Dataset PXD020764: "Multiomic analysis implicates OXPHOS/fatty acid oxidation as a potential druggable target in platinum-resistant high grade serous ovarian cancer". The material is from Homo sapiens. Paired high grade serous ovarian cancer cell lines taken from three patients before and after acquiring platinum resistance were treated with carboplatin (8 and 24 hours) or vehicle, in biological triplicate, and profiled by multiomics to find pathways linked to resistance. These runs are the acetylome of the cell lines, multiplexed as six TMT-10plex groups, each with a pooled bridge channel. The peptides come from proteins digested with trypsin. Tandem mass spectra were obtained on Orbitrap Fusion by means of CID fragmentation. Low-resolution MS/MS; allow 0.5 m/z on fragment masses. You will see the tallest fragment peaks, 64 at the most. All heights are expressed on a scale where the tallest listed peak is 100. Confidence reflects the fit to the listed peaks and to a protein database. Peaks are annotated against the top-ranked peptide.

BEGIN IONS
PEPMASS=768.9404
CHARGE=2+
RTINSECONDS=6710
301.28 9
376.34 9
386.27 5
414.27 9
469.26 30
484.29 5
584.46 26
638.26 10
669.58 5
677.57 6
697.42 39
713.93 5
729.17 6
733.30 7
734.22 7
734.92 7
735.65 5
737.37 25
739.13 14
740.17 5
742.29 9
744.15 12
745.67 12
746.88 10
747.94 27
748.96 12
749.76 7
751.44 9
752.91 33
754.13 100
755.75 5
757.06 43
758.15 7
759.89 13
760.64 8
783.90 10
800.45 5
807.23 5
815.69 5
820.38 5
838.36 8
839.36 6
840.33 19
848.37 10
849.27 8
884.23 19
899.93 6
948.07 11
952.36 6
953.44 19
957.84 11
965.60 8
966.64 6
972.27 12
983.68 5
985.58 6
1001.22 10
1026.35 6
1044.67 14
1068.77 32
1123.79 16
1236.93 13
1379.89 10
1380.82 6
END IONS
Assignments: 469.26 y3 +FFR, 840.33 y7, 953.44 y8 +L, 1123.79 y9 +K(ac), 1236.93 y10 +I, 301.28 b1 +(tmt)-A, 414.27 b2 +I, 697.42 b4 +K(ac)L, 1068.77 b8, 386.27 a2, 669.58 a4, 584.46 b3 or y4, 751.44 b5-NH3 or y6-H2O, 759.89 p-H2O 2+
Rank 1: (tmt)-AIK(ac)LAANDFFR (0.99)
Modifications: a TMT 6/10/11-plex tag on the N-terminus and acetylation on K3 | Chemical formula: C69[13C]4H114N17[15N]O18 | Explained intensity: 29% | Bond coverage: 5 of 10 | Measured neutral mass: 1535.866 Da